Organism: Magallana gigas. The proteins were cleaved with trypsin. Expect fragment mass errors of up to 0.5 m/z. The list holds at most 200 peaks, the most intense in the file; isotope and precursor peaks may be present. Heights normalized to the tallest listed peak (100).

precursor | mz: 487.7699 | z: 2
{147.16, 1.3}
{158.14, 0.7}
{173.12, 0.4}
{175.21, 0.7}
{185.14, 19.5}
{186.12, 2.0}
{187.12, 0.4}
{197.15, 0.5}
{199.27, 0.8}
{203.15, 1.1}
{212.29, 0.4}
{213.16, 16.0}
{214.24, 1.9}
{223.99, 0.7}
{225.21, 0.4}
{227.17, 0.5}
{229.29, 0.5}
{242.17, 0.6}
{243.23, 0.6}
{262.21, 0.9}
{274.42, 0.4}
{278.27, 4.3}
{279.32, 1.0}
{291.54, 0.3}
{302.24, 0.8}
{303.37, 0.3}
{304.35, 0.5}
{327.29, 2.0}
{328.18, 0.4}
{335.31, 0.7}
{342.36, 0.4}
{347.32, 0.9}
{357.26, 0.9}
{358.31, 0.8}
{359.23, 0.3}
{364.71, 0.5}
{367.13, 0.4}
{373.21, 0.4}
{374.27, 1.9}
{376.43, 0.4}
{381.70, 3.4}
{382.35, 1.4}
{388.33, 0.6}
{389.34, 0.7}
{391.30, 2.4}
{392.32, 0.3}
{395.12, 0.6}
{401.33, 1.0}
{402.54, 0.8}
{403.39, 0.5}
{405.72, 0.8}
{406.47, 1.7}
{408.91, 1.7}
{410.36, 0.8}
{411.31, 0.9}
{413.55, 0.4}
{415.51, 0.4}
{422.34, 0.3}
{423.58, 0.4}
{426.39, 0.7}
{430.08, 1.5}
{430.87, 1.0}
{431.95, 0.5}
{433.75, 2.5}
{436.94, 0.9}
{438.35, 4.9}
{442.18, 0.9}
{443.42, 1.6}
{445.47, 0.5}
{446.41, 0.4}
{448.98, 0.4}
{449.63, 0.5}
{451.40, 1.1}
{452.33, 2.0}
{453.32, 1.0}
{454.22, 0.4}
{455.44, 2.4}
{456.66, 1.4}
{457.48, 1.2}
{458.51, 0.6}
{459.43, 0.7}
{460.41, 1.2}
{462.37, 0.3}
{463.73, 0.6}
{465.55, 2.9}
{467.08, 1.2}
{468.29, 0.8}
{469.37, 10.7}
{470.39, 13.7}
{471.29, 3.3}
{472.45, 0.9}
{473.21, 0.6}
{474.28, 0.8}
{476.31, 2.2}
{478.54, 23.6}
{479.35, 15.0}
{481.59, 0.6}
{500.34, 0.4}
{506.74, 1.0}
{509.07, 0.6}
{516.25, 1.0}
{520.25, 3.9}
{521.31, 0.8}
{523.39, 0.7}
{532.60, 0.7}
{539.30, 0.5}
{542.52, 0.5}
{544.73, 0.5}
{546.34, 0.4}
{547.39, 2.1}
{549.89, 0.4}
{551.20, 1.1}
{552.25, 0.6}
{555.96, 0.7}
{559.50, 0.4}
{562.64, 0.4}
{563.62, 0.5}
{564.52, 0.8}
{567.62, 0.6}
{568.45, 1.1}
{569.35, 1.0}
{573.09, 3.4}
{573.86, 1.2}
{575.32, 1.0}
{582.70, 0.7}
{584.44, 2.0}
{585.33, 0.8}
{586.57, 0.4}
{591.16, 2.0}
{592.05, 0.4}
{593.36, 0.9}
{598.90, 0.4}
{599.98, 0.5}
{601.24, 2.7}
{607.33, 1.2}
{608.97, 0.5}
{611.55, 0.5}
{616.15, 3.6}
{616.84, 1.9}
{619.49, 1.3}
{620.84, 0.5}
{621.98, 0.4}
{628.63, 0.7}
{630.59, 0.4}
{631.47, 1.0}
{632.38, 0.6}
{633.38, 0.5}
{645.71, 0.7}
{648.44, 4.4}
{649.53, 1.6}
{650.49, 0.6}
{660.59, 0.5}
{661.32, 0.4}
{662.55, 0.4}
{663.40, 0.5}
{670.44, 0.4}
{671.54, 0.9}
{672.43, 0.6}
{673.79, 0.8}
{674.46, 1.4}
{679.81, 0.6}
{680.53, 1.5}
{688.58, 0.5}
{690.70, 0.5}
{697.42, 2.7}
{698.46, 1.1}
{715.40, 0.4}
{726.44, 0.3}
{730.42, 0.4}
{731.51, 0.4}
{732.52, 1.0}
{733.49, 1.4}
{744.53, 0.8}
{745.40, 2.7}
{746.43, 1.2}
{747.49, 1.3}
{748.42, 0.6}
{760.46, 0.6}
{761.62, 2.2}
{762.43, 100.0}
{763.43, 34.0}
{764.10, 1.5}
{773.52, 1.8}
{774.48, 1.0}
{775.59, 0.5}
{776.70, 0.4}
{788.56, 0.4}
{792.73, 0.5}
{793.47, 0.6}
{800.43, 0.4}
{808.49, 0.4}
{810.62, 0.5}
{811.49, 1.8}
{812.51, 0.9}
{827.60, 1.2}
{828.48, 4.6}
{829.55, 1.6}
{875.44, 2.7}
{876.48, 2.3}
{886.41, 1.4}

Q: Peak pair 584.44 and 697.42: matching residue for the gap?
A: The spacing comes out at 112.98. That corresponds to leucine or isoleucine (L/I), residue mass 113.08.

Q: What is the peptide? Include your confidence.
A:
#1 VINQEIMK - 0.99

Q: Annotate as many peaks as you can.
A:
* 278.27 = y2
* 391.30 = y3
* 520.25 = y4
* 648.44 = y5
* 762.43 = y6
* 381.70 = y6++
* 875.44 = y7
* 213.16 = b2
* 327.29 = b3
* 455.44 = b4
* 584.44 = b5
* 697.42 = b6
* 828.48 = b7
* 745.40 = y6-NH3
* 185.14 = a2
* 478.54 = p-H2O++
* 392.32 = y3 iso1
* 521.31 = y4 iso1
* 585.33 = b5 iso1
* 649.53 = y5 iso1
* 698.46 = b6 iso1
* 746.43 = y6-NH3 iso1
* 763.43 = y6 iso1
* 829.55 = b7 iso1

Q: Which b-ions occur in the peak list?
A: b2, b3, b4, b5, b6 and b7.

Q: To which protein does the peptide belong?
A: peptidylprolyl isomerase (A0A8W8I0U9), residues 432 to 439 (not unique: other genes encoding it, 4).